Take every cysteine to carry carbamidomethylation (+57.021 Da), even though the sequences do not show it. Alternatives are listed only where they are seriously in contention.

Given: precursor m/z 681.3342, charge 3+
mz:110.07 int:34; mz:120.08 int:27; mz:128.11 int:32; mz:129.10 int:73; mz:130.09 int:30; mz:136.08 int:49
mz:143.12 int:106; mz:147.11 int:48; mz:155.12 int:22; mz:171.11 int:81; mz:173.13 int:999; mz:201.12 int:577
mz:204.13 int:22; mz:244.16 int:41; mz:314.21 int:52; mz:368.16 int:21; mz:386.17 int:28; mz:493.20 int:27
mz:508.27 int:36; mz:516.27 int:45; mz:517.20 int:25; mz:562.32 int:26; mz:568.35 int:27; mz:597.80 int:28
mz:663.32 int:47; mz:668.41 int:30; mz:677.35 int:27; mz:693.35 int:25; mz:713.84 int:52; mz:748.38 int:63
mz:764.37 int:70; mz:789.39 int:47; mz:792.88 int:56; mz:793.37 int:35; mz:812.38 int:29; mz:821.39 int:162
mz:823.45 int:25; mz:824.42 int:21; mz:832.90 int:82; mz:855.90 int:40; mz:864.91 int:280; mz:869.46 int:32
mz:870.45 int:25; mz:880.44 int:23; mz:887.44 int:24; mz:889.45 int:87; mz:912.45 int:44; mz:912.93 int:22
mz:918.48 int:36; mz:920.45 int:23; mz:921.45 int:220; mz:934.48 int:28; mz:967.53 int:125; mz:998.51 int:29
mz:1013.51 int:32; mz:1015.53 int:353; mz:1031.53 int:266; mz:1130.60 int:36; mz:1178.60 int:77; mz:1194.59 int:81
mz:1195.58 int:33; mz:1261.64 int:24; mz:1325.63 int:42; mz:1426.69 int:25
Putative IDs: {"TVLSGGTTMYP(+15.99)GIADRMQK": "80%", "anything else": "20%"}
Ions assigned: {"129.10": "y(1)-H2O", "130.09": "y(1)-NH3", "136.08": "immonium Y", "143.12": "GI-CO internal", "147.11": "y(1)", "171.11": "GI internal", "173.13": "a(2)", "201.12": "b(2)", "314.21": "b(3)", "516.27": "y(9)++", "562.32": "y(4)", "597.80": "y(10)++", "663.32": "y(11)++", "677.35": "y(5)", "713.84": "y(12)++", "748.38": "y(6)", "764.37": "y(13)++", "792.88": "y(14)++", "812.38": "y(15)-H2O++", "821.39": "y(15)++", "855.90": "y(16)-H2O++", "864.91": "y(16)++", "912.45": "y(17)-H2O++", "912.93": "y(17)-NH3++", "918.48": "y(8)", "921.45": "y(17)++", "1013.51": "y(9)-H2O", "1031.53": "y(9)", "1194.59": "y(10)", "1325.63": "y(11)", "1426.69": "y(12)"}

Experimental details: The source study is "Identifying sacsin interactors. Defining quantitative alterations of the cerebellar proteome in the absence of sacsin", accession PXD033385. Species listed for the study: Homo sapiens and Mus musculus. Experimental condition: strain: C57BL/6; material: cerebellum; genotype: Sacs knockout; extract: whole tissue lysate (8 M urea); method: Orbitrap Exploris 480. Enzyme: trypsin. The experiment used HCD for fragmentation.